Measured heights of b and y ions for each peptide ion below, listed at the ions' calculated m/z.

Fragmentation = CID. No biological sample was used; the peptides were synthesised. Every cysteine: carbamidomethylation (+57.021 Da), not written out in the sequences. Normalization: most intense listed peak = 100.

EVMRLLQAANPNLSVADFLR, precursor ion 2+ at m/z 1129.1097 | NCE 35
435.2714: I = 63 <y3>
516.2599: I = 8 <b4>
550.2984: I = 5 <y4>
566.3115: I = 1 <y10²⁺>
612.3319: I = 5 <b11²⁺>
621.3355: I = 6 <y5>
629.3439: I = 3 <b5>
658.8515: I = 2 <y12²⁺>
720.4039: I = 6 <y6>
725.8954: I = 4 <b13²⁺>
742.4280: I = 7 <b6>
758.3994: I = 3 <y14²⁺>
769.4114: I = 2 <b14²⁺>
807.4359: I = 13 <y7>
814.9414: I = 4 <y15²⁺>
854.4642: I = 3 <b16²⁺>
870.4866: I = 15 <b7>
871.4834: I = 6 <y16²⁺>
911.9777: I = 2 <b17²⁺>
920.5200: I = 7 <y8>
941.5237: I = 19 <b8>
949.5340: I = 10 <y17²⁺>
985.5118: I = 9 <b18²⁺>
1012.5608: I = 22 <b9>
1015.0542: I = 4 <y18²⁺>
1034.5629: I = 8 <y9>
1042.0538: I = 3 <b19²⁺>
1064.5884: I = 55 <y19²⁺>
1131.6157: I = 5 <y10>
1223.6565: I = 2 <b11>
1245.6586: I = 26 <y11>
1316.6957: I = 21 <y12>
1337.6995: I = 8 <b12>
1387.7328: I = 20 <y13>
1450.7834: I = 8 <b13>
1515.7914: I = 10 <y14>
1537.8156: I = 7 <b14>
1628.8755: I = 7 <y15>
1636.8839: I = 9 <b15>
1707.9210: I = 8 <b16>
1741.9596: I = 11 <y16>
1822.9480: I = 100 <b17>
1970.0164: I = 3 <b18>

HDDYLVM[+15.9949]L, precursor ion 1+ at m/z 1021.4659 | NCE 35
368.1201: I = 6 <b3>
378.2057: I = 2 <y3>
491.2898: I = 4 <y4>
531.1834: I = 14 <b4>
644.2675: I = 43 <b5>
654.3531: I = 4 <y5>
743.3359: I = 100 <b6>
769.3801: I = 1 <y6>
890.3713: I = 38 <b7>

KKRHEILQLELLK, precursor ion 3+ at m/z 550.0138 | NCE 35
260.1969: I = 6 <y2>
275.6823: I = 3 <b4²⁺>
308.2074: I = 1 <y5²⁺>
340.2036: I = 8 <b5²⁺>
372.2367: I = 1 <y6²⁺>
373.2809: I = 11 <y3>
396.7456: I = 27 <b6²⁺>
413.2983: I = 3 <b3>
428.7787: I = 5 <y7²⁺>
453.2876: I = 38 <b7²⁺>
485.3208: I = 5 <y8²⁺>
502.3235: I = 13 <y4>
517.3169: I = 17 <b8²⁺>
573.8589: I = 15 <b9²⁺>
615.4076: I = 18 <y5>
618.3715: I = 7 <y10²⁺>
638.3802: I = 44 <b10²⁺>
679.3998: I = 5 <b5>
694.9222: I = 80 <b11²⁺>
696.4221: I = 24 <y11²⁺>
743.4662: I = 39 <y6>
751.4643: I = 100 <b12²⁺>
760.4696: I = 80 <y12²⁺>
792.4839: I = 5 <b6>
856.5502: I = 28 <y7>
905.5679: I = 3 <b7>
969.6343: I = 7 <y8>

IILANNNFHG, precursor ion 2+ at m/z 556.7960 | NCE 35
213.0982: I = 2 <y2>
227.1754: I = 29 <b2>
340.2595: I = 11 <b3>
351.6513: I = 1 <y6²⁺>
360.1666: I = 2 <y3>
411.2966: I = 7 <b4>
443.7119: I = 57 <y8²⁺>
474.2096: I = 6 <y4>
500.2540: I = 11 <y9²⁺>
519.2800: I = 5 <b9²⁺>
525.3395: I = 8 <b5>
588.2525: I = 7 <y5>
639.3824: I = 3 <b6>
702.2954: I = 31 <y6>
773.3325: I = 44 <y7>
886.4166: I = 100 <y8>
999.5007: I = 2 <y9>

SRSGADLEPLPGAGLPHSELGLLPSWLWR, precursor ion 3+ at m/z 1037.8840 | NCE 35
331.1725: I = 1 <b3>
361.1983: I = 2 <y2>
374.2005: I = 1 <y5²⁺>
422.7269: I = 1 <y6²⁺>
457.2223: I = 2 <b9²⁺>
459.2310: I = 2 <b5>
474.2823: I = 2 <y3>
479.2689: I = 2 <y7²⁺>
513.7643: I = 1 <b10²⁺>
535.8109: I = 3 <y8²⁺>
562.2908: I = 2 <b11²⁺>
564.3217: I = 4 <y9²⁺>
574.2579: I = 40 <b6>
590.8015: I = 2 <b12²⁺>
620.8637: I = 3 <y10²⁺>
626.3200: I = 5 <b13²⁺>
654.8307: I = 9 <b14²⁺>
660.3616: I = 4 <y4>
685.3850: I = 3 <y11²⁺>
687.3420: I = 8 <b7>
711.3728: I = 4 <b15²⁺>
728.9010: I = 3 <y12²⁺>
747.3937: I = 7 <y5>
759.8992: I = 3 <b16²⁺>
797.4304: I = 5 <y13²⁺>
816.3846: I = 42 <b8>
828.4286: I = 26 <b17²⁺>
844.4464: I = 94 <y6>
845.9568: I = 100 <y14²⁺>
871.9446: I = 13 <b18²⁺>
902.4988: I = 6 <y15²⁺>
913.4374: I = 3 <b9>
931.0096: I = 14 <y16²⁺>
936.4659: I = 39 <b19²⁺>
957.5305: I = 37 <y7>
966.5281: I = 5 <y17²⁺>
993.0080: I = 43 <b20²⁺>
995.0389: I = 12 <y18²⁺>
1021.5187: I = 21 <b21²⁺>
1026.5215: I = 47 <b10>
1043.5653: I = 7 <y19²⁺>
1070.6145: I = 12 <y8>
1078.0608: I = 50 <b22²⁺>
1100.1073: I = 5 <y20²⁺>
1123.5742: I = 6 <b11>
1127.6360: I = 48 <y9>
1134.6028: I = 75 <b23²⁺>
1148.6337: I = 13 <y21²⁺>
1180.5957: I = 7 <b12>
1183.1292: I = 7 <b24²⁺>
1213.1550: I = 7 <y22²⁺>
1226.6451: I = 2 <b25²⁺>
1240.7201: I = 30 <y10>
1251.6328: I = 9 <b13>
1269.6970: I = 15 <y23²⁺>
1308.6543: I = 10 <b14>
1319.6848: I = 8 <b26²⁺>
1362.7290: I = 5 <y25²⁺>
1369.7627: I = 18 <y11>
1376.2268: I = 6 <b27²⁺>
1421.7383: I = 64 <b15>
1456.7947: I = 20 <y12>
1469.2665: I = 3 <b28²⁺>
1512.8064: I = 1 <y28²⁺>
1518.7911: I = 1 <b16>
1593.8536: I = 6 <y13>
1655.8500: I = 2 <b17>
1690.9064: I = 25 <y14>

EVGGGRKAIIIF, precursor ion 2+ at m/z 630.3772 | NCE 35
229.1183: I = 8 <b2>
279.1703: I = 17 <y2>
378.2116: I = 3 <b8²⁺>
392.2544: I = 3 <y3>
400.1827: I = 2 <b5>
434.7536: I = 6 <b9²⁺>
459.3002: I = 6 <y8²⁺>
487.8109: I = 8 <y9²⁺>
491.2956: I = 25 <b10²⁺>
505.3384: I = 3 <y4>
516.3217: I = 29 <y10²⁺>
547.8376: I = 100 <b11²⁺>
556.2838: I = 30 <b6>
565.8558: I = 49 <y11²⁺>
576.3755: I = 3 <y5>
684.3787: I = 8 <b7>
704.4705: I = 3 <y6>
755.4158: I = 13 <b8>
860.5717: I = 8 <y7>
868.4999: I = 54 <b9>
917.5931: I = 2 <y8>
974.6146: I = 5 <y9>
981.5840: I = 56 <b10>
1031.6360: I = 17 <y10>
1094.6681: I = 8 <b11>

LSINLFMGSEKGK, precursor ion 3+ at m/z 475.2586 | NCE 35
201.1234: I = 11 <b2>
303.1663: I = 1 <y6²⁺>
368.6866: I = 2 <y7²⁺>
428.2504: I = 1 <b4>
442.2207: I = 9 <y8²⁺>
461.2718: I = 2 <y4>
498.7628: I = 4 <y9²⁺>
541.3344: I = 2 <b5>
548.3038: I = 1 <y5>
555.7842: I = 22 <y10²⁺>
605.3253: I = 7 <y6>
612.3263: I = 72 <y11²⁺>
639.3315: I = 2 <b12²⁺>
655.8423: I = 100 <y12²⁺>
688.4028: I = 2 <b6>
736.3658: I = 4 <y7>
883.4342: I = 1 <y8>

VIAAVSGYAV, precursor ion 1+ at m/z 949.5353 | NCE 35
355.2340: I = 2 <b4>
454.3024: I = 4 <b5>
496.2402: I = 3 <y5>
541.3344: I = 3 <b6>
595.3086: I = 3 <y6>
598.3559: I = 6 <b7>
666.3457: I = 3 <y7>
737.3828: I = 4 <y8>
761.4192: I = 78 <b8>
832.4564: I = 100 <b9>
850.4669: I = 2 <y9>

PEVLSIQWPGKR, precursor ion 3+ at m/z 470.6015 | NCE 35
175.1190: I = 2 <y1>
227.1026: I = 20 <b2>
229.1477: I = 10 <y4²⁺>
303.2139: I = 3 <y2>
322.1874: I = 7 <y5²⁺>
326.1711: I = 7 <b3>
360.2354: I = 5 <y3>
386.2166: I = 3 <y6²⁺>
439.2551: I = 9 <b4>
442.7587: I = 19 <y7²⁺>
457.2881: I = 37 <y4>
486.2747: I = 18 <y8²⁺>
526.2871: I = 12 <b5>
542.8167: I = 31 <y9²⁺>
592.3510: I = 100 <y10²⁺>
618.3428: I = 2 <b11²⁺>
639.3712: I = 4 <b6>
643.3674: I = 13 <y5>
656.8723: I = 31 <y11²⁺>
767.4298: I = 10 <b7>
771.4260: I = 4 <y6>

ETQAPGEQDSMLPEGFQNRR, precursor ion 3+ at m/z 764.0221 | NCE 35
430.1932: I = 3 <b4>
502.2570: I = 5 <y8²⁺>
667.8353: I = 1 <y11²⁺>
725.3488: I = 1 <y12²⁺>
789.3781: I = 3 <y13²⁺>
882.4101: I = 5 <y15²⁺>
930.9365: I = 100 <y16²⁺>
966.4551: I = 13 <y17²⁺>
1030.4844: I = 3 <y18²⁺>